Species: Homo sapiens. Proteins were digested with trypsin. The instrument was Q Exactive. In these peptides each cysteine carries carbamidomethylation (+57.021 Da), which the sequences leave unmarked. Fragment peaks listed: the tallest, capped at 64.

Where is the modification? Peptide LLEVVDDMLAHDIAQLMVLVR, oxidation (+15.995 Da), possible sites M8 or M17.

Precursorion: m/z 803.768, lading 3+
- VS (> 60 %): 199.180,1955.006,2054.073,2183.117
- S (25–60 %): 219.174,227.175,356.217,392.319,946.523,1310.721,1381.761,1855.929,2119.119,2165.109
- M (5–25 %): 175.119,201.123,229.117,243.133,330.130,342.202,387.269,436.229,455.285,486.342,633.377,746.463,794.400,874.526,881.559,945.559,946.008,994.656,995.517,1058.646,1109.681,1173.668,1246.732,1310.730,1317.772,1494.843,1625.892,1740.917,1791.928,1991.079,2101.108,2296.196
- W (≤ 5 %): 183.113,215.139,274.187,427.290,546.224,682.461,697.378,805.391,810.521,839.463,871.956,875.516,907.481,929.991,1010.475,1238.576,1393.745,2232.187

It is M17, and not M8, that fits y10+ at 1173.668, y11+ at 1310.721 and y12+ at 1381.761. The modification is placed on M17, which gives LLEVVDDMLAHDIAQLM(+15.99)VLVR.

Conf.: secure
Marked peaks: y1+ 175.119, a2+ 199.180, internal-EV-CO 201.123, internal-LE-CO 215.139, b2+ 227.175, internal-EV 229.117, internal-LE 243.133, y2+ 274.187, internal-VDD 330.130, internal-LEV 342.202, b3+ 356.217, y3+ 387.269, a4+ 427.290, b4+ 455.285, y4+ 486.342, y5+ 633.377, y6-CH4SO+ 682.461, y6+ 746.463, y7-CH4SO+ 810.521, y7+ 874.526, y8-CH4SO+ 881.559, y8+ 945.559, y9+ 1058.646, y10+ 1173.668, y11-CH4SO+ 1246.732, y11+ 1310.721, y12+ 1381.761, y13+ 1494.843, y14+ 1625.892, y15+ 1740.917, y16+ 1855.929, y17+ 1955.006, y18+ 2054.073, y19-CH4SO+ 2119.119, y19-H2O+ 2165.109, y19+ 2183.117, y20+ 2296.196